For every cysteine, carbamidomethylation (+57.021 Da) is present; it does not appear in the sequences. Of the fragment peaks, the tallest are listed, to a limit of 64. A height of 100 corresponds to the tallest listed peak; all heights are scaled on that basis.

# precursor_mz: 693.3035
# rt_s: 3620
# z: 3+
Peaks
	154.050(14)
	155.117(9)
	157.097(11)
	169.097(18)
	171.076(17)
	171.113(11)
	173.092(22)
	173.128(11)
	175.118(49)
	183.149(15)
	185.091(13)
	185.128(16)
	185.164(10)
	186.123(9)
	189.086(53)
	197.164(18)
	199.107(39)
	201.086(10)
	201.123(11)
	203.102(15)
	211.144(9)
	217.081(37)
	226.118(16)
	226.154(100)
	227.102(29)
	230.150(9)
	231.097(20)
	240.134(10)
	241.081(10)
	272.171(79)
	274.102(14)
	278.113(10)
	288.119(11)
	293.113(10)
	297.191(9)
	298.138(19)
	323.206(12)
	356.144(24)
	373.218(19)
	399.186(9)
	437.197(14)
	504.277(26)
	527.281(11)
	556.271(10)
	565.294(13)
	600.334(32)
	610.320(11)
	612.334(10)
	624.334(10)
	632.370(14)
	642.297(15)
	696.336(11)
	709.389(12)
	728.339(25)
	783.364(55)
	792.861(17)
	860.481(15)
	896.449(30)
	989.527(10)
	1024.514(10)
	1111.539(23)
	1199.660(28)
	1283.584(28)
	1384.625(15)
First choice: SEGGYEATGDSQISMKMMR (99%)
Modifications: none
Chemical formula: C83H136N24O32S3
Calculated mass: 2076.8915 Da
Matched intensity: 34%
Bonds covered: 14 of 18
Precursor neutral mass: 2076.889 Da
Peak identities: 175.118 is y1, 437.197 is y3, 565.294 is y4, 696.336 is y5, 783.364 is y6, 896.449 is y7, 1024.514 is y8, 1111.539 is y9, 556.271 is y9^2, 1283.584 is y11, 642.297 is y11^2, 1384.625 is y12, 728.339 is y13^2, 792.861 is y14^2, 217.081 is b2, 274.102 is b3, 189.086 is a2, 278.113 is internal GGY

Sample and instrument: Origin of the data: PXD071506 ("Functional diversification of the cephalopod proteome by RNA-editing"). The study covers Homo sapiens and Doryteuthis pealeii. Protease for the digest: trypsin. MS instrument: Orbitrap Exploris 480 | fragmentation: HCD.